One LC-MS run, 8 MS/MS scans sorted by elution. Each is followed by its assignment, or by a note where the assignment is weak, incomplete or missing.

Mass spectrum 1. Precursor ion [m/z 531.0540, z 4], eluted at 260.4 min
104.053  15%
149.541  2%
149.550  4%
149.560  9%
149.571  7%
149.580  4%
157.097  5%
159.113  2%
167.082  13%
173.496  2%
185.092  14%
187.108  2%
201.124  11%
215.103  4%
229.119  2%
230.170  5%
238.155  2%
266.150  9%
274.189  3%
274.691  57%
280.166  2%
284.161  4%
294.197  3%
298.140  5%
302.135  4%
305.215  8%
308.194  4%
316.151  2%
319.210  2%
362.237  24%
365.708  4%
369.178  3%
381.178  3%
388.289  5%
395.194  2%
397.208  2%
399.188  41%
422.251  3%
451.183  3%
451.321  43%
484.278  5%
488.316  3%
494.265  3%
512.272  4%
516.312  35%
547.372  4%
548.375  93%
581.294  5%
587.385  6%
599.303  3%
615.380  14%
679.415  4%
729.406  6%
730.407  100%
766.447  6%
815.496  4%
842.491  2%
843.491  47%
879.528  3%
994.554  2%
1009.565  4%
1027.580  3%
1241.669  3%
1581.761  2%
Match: (tmtpro)-GPGVDLPSVDLSMPK(tmtpro) with an M+1 precursor
Reliability: high, 99%
Lower-ranked matches: none in contention
Intensity explained: 86%
Cleavages seen: 12 of 14
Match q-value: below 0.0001
Residues whose order the peaks leave open: P2-G3, P7-S8
Assignments:
104.053  15% immonium M
149.541  2% ?
149.550  4% ?
149.560  9% ?
149.571  7% ?
149.580  4% ?
157.097  5% int(GV)
159.113  2% int(SV-CO)
167.082  13% int(PS-H2O)
173.496  2% ?
185.092  14% int(PS)
187.108  2% int(SV)
201.124  11% int(LS)
215.103  4% int(VD)
229.119  2% int(DL)
230.170  5% ?
238.155  2% ?
266.150  9% int(PSV-H2O)
274.189  3% ?
274.691  57% y2²⁺
280.166  2% ?
284.161  4% int(PSV)
294.197  3% ?
298.140  5% int(DLS-H2O)
302.135  4% int(SVD)
305.215  8% intact tag
308.194  4% ?
316.151  2% int(DLS)
319.210  2% ?
362.237  24% b1
365.708  4% ?
369.178  3% int(PGVD)
381.178  3% ?
388.289  5% ?
395.194  2% ?
397.208  2% ?
399.188  41% int(PSVD)
422.251  3% ?
451.183  3% ?
451.321  43% y1
484.278  5% ?
488.316  3% a3
494.265  3% ?
512.272  4% int(PSVDL)
516.312  35% b3
547.372  4% ?
548.375  93% y2
581.294  5% ?
587.385  6% a4
599.303  3% int(PSVDLS)
615.380  14% b4
679.415  4% y3
729.406  6% ?
730.407  100% b5
766.447  6% y4
815.496  4% a6
842.491  2% ?
843.491  47% b6
879.528  3% y5
994.554  2% y6
1009.565  4% b8-H2O
1027.580  3% b8
1241.669  3% b10
1581.761  2% ?

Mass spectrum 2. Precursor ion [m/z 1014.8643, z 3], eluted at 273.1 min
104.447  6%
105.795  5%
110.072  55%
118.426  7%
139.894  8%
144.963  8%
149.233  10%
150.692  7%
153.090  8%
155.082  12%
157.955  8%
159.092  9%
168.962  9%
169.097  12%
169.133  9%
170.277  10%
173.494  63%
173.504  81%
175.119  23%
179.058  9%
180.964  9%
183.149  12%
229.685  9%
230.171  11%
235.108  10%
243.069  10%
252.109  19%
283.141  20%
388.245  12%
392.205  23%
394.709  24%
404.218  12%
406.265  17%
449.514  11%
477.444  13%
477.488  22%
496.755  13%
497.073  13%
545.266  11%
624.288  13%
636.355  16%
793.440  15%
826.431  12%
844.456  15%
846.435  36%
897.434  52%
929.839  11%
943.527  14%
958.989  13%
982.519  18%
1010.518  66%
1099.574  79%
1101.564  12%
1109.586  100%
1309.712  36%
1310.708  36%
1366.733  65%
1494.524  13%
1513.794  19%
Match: (tmtpro)-TTEC(cam)TIVPANHFGPIPGVPVGTMWR with an M+1 precursor
Reliability: fairly high, 90%
Lower-ranked matches: none in contention
Intensity explained: 55%
Cleavages seen: 11 of 24
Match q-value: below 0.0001
Residues whose order the peaks leave open: T2-E3, C4-T5, P8-H11, P14-I15, P16-V18, P19-W24
Assignments:
104.447  6% ?
105.795  5% ?
110.072  55% immonium H
118.426  7% ?
139.894  8% ?
144.963  8% ?
149.233  10% ?
150.692  7% ?
153.090  8% ?
155.082  12% int(GP)
157.955  8% ?
159.092  9% immonium W
168.962  9% ?
169.097  12% int(PA)
169.133  9% ?
170.277  10% ?
173.494  63% ?
173.504  81% ?
175.119  23% y1
179.058  9% ?
180.964  9% ?
183.149  12% ?
229.685  9% ?
230.171  11% ?
235.108  10% ?
243.069  10% ?
252.109  19% int(NH)
283.141  20% int(PAN)
388.245  12% ?
392.205  23% ?
394.709  24% ?
404.218  12% ?
406.265  17% b1
449.514  11% ?
477.444  13% ?
477.488  22% ?
496.755  13% ?
497.073  13% ?
545.266  11% ?
624.288  13% int(PANHFG)
636.355  16% b3
793.440  15% ?
826.431  12% ?
844.456  15% ?
846.435  36% y7
897.434  52% b5
929.839  11% ?
943.527  14% ?
958.989  13% ?
982.519  18% a6
1010.518  66% b6
1099.574  79% y10
1101.564  12% ?
1109.586  100% b7
1309.712  36% y12
1310.708  36% y12 M+1
1366.733  65% y13
1494.524  13% ?
1513.794  19% y14

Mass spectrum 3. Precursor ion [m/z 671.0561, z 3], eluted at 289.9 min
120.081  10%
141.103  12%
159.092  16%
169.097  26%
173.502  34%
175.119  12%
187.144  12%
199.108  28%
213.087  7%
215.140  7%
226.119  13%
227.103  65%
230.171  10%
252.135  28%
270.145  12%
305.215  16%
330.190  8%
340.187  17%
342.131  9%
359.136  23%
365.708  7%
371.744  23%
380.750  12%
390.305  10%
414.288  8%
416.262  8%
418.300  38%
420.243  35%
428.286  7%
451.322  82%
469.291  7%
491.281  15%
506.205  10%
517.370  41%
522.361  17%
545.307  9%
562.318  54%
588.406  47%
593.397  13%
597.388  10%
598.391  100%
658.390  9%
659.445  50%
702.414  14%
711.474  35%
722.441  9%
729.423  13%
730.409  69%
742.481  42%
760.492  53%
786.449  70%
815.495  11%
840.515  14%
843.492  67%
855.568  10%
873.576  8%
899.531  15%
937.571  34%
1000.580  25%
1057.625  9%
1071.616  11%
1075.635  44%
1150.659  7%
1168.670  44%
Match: (tmtpro)-N(deam)AAPALPATLGALEQLR
Reliability: high, 99%
Lower-ranked matches: none in contention
Intensity explained: 34%
Cleavages seen: 14 of 16
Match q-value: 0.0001
Residues whose order the peaks leave open: P4-A5, Q15-L16
Assignments:
120.081  10% ?
141.103  12% ?
159.092  16% ?
169.097  26% ?
173.502  34% ?
175.119  12% y1
187.144  12% ?
199.108  28% ?
213.087  7% ?
215.140  7% ?
226.119  13% ?
227.103  65% ?
230.171  10% ?
252.135  28% int(PAT-H2O)
270.145  12% int(PAT)
305.215  16% intact tag
330.190  8% ?
340.187  17% ?
342.131  9% ?
359.136  23% ?
365.708  7% ?
371.744  23% ?
380.750  12% ?
390.305  10% ?
414.288  8% ?
416.262  8% y3
418.300  38% ?
420.243  35% b1
428.286  7% ?
451.322  82% ?
469.291  7% ?
491.281  15% b2
506.205  10% ?
517.370  41% ?
522.361  17% ?
545.307  9% y4
562.318  54% b3
588.406  47% ?
593.397  13% ?
597.388  10% ?
598.391  100% ?
658.390  9% y5
659.445  50% ?
702.414  14% a5
711.474  35% ?
722.441  9% ?
729.423  13% y6
730.409  69% b5
742.481  42% ?
760.492  53% ?
786.449  70% y7
815.495  11% a6
840.515  14% ?
843.492  67% b6
855.568  10% ?
873.576  8% ?
899.531  15% y8
937.571  34% ?
1000.580  25% y9
1057.625  9% ?
1071.616  11% y10
1075.635  44% ?
1150.659  7% y11-H2O
1168.670  44% y11

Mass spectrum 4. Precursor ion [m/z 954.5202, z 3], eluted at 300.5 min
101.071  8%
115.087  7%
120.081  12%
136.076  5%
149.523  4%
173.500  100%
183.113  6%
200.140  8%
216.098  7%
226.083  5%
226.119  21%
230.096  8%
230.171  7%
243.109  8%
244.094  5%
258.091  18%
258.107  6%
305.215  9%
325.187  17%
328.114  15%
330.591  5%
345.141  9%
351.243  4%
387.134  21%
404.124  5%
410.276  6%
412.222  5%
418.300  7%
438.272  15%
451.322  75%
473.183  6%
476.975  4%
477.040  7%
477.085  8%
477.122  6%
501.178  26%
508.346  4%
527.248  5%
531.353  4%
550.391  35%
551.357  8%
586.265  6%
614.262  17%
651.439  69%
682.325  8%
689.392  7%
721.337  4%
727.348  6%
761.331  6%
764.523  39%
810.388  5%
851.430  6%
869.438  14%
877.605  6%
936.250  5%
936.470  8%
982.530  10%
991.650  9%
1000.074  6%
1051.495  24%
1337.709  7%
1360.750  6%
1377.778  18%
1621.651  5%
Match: LSQESPQVLLNQFPC(cam)ENLLTVK(tmtpro)
Reliability: fairly high, 90%
Lower-ranked matches: none in contention
Intensity explained: 56%
Cleavages seen: 10 of 21
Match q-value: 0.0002
Residues whose order the peaks leave open: L1-V8, L10-Q12, P14-E16
Assignments:
101.071  8% immonium Q
115.087  7% ?
120.081  12% immonium F
136.076  5% ?
149.523  4% ?
173.500  100% ?
183.113  6% b2-H2O
200.140  8% ?
216.098  7% ?
226.083  5% ?
226.119  21% ?
230.096  8% ?
230.171  7% ?
243.109  8% ?
244.094  5% ?
258.091  18% ?
258.107  6% ?
305.215  9% intact tag
325.187  17% int(PQV)
328.114  15% ?
330.591  5% ?
345.141  9% int(SQE)
351.243  4% ?
387.134  21% int(PC(cam)E)
404.124  5% int(C(cam)EN)
410.276  6% ?
412.222  5% int(SPQV)
418.300  7% ?
438.272  15% int(PQVL)
451.322  75% y1
473.183  6% ?
476.975  4% ?
477.040  7% ?
477.085  8% ?
477.122  6% ?
501.178  26% int(PC(cam)EN)
508.346  4% ?
527.248  5% b5-H2O
531.353  4% ?
550.391  35% y2
551.357  8% int(PQVLL)
586.265  6% ?
614.262  17% int(PC(cam)ENL)
651.439  69% y3
682.325  8% ?
689.392  7% y9²⁺
721.337  4% ?
727.348  6% int(PC(cam)ENLL)
761.331  6% ?
764.523  39% y4
810.388  5% ?
851.430  6% b8-H2O
869.438  14% b8
877.605  6% y5
936.250  5% ?
936.470  8% ?
982.530  10% b9
991.650  9% y6
1000.074  6% ?
1051.495  24% ?
1337.709  7% b12
1360.750  6% y9-NH3
1377.778  18% y9
1621.651  5% ?

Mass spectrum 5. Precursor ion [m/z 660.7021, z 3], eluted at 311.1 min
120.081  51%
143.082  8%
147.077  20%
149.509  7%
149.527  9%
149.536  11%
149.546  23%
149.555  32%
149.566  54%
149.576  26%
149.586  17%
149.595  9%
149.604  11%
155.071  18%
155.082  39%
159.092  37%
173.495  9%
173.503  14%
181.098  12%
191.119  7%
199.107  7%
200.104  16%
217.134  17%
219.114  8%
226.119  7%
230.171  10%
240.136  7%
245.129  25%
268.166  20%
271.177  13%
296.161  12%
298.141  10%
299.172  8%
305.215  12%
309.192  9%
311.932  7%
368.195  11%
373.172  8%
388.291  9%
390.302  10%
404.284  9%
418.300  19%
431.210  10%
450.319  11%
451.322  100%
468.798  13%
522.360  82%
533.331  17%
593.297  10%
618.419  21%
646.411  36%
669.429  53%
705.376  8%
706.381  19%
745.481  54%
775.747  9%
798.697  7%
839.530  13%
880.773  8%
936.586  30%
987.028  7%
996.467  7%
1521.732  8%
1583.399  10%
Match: AAGVSVEPFWPGLFAK(tmtpro)
Reliability: high, 99%
Lower-ranked matches: none in contention
Intensity explained: 40%
Cleavages seen: 8 of 15
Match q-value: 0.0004
Residues whose order the peaks leave open: S5-W10, G12-L13
Assignments:
120.081  51% immonium F
143.082  8% b2
147.077  20% ?
149.509  7% ?
149.527  9% ?
149.536  11% ?
149.546  23% ?
149.555  32% ?
149.566  54% ?
149.576  26% ?
149.586  17% ?
149.595  9% ?
149.604  11% ?
155.071  18% ?
155.082  39% ?
159.092  37% immonium W
173.495  9% ?
173.503  14% ?
181.098  12% ?
191.119  7% ?
199.107  7% ?
200.104  16% b3
217.134  17% ?
219.114  8% ?
226.119  7% ?
230.171  10% ?
240.136  7% ?
245.129  25% ?
268.166  20% int(PGL)
271.177  13% a4
296.161  12% ?
298.141  10% ?
299.172  8% b4
305.215  12% intact tag
309.192  9% ?
311.932  7% ?
368.195  11% b5-H2O
373.172  8% ?
388.291  9% ?
390.302  10% ?
404.284  9% ?
418.300  19% ?
431.210  10% int(PFW)
450.319  11% ?
451.322  100% y1
468.798  13% y6²⁺
522.360  82% y2
533.331  17% ?
593.297  10% ?
618.419  21% ?
646.411  36% ?
669.429  53% y3
705.376  8% ?
706.381  19% ?
745.481  54% ?
775.747  9% ?
798.697  7% ?
839.530  13% y5
880.773  8% ?
936.586  30% y6
987.028  7% ?
996.467  7% ?
1521.732  8% ?
1583.399  10% ?

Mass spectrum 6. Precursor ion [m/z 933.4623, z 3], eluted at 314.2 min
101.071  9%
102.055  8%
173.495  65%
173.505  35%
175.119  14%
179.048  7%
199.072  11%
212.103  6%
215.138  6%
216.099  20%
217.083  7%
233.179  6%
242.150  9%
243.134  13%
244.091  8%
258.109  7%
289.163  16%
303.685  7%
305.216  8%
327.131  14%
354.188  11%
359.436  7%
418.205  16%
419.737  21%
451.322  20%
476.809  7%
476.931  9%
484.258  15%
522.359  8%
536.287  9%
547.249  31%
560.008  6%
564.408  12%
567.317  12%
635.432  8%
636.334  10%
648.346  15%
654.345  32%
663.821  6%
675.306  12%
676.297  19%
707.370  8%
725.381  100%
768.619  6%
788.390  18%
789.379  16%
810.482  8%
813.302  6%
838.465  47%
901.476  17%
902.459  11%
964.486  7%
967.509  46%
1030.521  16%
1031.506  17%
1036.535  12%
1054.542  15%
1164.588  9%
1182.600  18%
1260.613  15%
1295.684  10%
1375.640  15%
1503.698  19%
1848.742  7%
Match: (tmtpro)-DFSALESQLQDTQ(deam)ELLQEENR
Reliability: medium, 70%
Lower-ranked matches: (tmtpro)-DFSALESQLQDTQELLQ(deam)EENR, very low, 25%
Assignments, assuming the first:
101.071  9% immonium Q
102.055  8% immonium E
173.495  65% ?
173.505  35% ?
175.119  14% y1
179.048  7% ?
199.072  11% int(ES-H2O)
212.103  6% ?
215.138  6% int(LE-CO)
216.099  20% int(SQ)
217.083  7% int(ES)
233.179  6% ?
242.150  9% int(QL)
243.134  13% int(LE)
244.091  8% int(QD)
258.109  7% int(QE)
289.163  16% y2
303.685  7% ?
305.216  8% intact tag
327.131  14% ?
354.188  11% ?
359.436  7% ?
418.205  16% y3
419.737  21% ?
451.322  20% ?
476.809  7% ?
476.931  9% ?
484.258  15% ?
522.359  8% ?
536.287  9% ?
547.249  31% y4
560.008  6% ?
564.408  12% ?
567.317  12% b2
635.432  8% ?
636.334  10% b3-H2O
648.346  15% ?
654.345  32% b3
663.821  6% ?
675.306  12% y5
676.297  19% ?
707.370  8% b4-H2O
725.381  100% b4
768.619  6% ?
788.390  18% y6
789.379  16% ?
810.482  8% ?
813.302  6% ?
838.465  47% b5
901.476  17% y7
902.459  11% ?
964.486  7% ?
967.509  46% b6
1030.521  16% y8
1031.506  17% ?
1036.535  12% b7-H2O
1054.542  15% b7
1164.588  9% b8-H2O
1182.600  18% b8
1260.613  15% y10
1295.684  10% b9
1375.640  15% y11
1503.698  19% y12
1848.742  7% ?

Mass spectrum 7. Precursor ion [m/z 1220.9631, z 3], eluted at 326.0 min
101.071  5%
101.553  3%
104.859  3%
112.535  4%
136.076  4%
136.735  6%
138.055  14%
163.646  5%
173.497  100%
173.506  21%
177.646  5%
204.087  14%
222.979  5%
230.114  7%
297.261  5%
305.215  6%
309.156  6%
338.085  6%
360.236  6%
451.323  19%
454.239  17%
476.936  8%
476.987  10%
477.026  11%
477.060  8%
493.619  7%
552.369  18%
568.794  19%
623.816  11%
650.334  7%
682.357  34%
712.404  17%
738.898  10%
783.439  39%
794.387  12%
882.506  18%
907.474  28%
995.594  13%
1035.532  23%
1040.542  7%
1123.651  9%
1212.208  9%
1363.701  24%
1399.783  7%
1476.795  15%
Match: (tmtpro)-TEDSGLQTQVIAAATQC(cam)ALSTSQLVAC(cam)TK(tmtpro)
Reliability: fairly high, 90%
Lower-ranked matches: none in contention
Intensity explained: 41%
Cleavages seen: 13 of 28
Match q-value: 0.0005
Residues whose order the peaks leave open: T1-D3, S4-G5, T8-V10, A12-S22
Assignments:
101.071  5% immonium Q
101.553  3% ?
104.859  3% ?
112.535  4% ?
136.076  4% ?
136.735  6% ?
138.055  14% ?
163.646  5% ?
173.497  100% ?
173.506  21% ?
177.646  5% ?
204.087  14% ?
222.979  5% ?
230.114  7% ?
297.261  5% ?
305.215  6% intact tag
309.156  6% ?
338.085  6% ?
360.236  6% ?
451.323  19% y1
454.239  17% ?
476.936  8% ?
476.987  10% ?
477.026  11% ?
477.060  8% ?
493.619  7% ?
552.369  18% y2
568.794  19% ?
623.816  11% ?
650.334  7% b3
682.357  34% ?
712.404  17% y3
738.898  10% ?
783.439  39% y4
794.387  12% b5
882.506  18% y5
907.474  28% b6
995.594  13% y6
1035.532  23% b7
1040.542  7% ?
1123.651  9% y7
1212.208  9% ?
1363.701  24% b10
1399.783  7% ?
1476.795  15% b11

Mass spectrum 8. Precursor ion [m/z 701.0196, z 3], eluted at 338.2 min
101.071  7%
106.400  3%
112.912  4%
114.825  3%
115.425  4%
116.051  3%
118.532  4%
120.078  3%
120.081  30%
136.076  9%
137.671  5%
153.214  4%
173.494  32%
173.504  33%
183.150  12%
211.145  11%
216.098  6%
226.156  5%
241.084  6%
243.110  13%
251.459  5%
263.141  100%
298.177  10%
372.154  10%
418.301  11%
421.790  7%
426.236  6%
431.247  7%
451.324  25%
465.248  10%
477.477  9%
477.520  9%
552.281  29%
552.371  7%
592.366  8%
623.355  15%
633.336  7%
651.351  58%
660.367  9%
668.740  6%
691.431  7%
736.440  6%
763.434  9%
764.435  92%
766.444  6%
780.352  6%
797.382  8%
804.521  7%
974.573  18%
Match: (tmtpro)-C(cam)SVLPLSQNQEFMPF
Reliability: fairly high, 90%
Lower-ranked matches: none in contention
Intensity explained: 62%
Cleavages seen: 6 of 14
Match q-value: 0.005
Residues whose order the peaks leave open: P5-L6, S7-M13, P14-F15
Assignments:
101.071  7% immonium Q
106.400  3% ?
112.912  4% ?
114.825  3% ?
115.425  4% ?
116.051  3% ?
118.532  4% ?
120.078  3% ?
120.081  30% immonium F
136.076  9% ?
137.671  5% ?
153.214  4% ?
173.494  32% ?
173.504  33% ?
183.150  12% int(LP-CO)
211.145  11% int(LP)
216.098  6% int(SQ)
226.156  5% ?
241.084  6% ?
243.110  13% int(QN)
251.459  5% ?
263.141  100% y2
298.177  10% int(PLS)
372.154  10% int(NQE)
418.301  11% ?
421.790  7% ?
426.236  6% int(PLSQ)
431.247  7% ?
451.324  25% ?
465.248  10% b1
477.477  9% ?
477.520  9% ?
552.281  29% b2
552.371  7% ?
592.366  8% ?
623.355  15% a3
633.336  7% b3-H2O
651.351  58% b3
660.367  9% ?
668.740  6% ?
691.431  7% ?
736.440  6% a4
763.434  9% ?
764.435  92% b4
766.444  6% ?
780.352  6% ?
797.382  8% ?
804.521  7% ?
974.573  18% b6

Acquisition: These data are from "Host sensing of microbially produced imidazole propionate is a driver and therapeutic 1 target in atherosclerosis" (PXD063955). The analysed material came from Mus musculus. Digestion protease: trypsin. Which instrument and fragmentation? Orbitrap Fusion and HCD.